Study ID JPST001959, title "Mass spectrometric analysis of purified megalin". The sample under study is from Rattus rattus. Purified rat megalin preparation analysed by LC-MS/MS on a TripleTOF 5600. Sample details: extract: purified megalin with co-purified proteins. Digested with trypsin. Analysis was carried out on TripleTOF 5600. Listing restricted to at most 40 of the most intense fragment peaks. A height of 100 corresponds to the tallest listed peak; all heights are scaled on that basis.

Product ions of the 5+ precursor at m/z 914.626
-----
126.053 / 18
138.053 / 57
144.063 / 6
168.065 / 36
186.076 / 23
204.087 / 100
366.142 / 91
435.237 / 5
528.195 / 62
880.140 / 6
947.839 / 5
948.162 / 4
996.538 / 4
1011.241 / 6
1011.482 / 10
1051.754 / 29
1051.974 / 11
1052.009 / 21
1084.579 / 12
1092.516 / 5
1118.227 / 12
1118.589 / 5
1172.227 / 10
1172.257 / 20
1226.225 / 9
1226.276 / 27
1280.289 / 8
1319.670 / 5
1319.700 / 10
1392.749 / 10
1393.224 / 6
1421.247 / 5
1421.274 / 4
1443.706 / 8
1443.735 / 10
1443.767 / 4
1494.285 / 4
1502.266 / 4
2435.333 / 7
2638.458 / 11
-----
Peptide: none found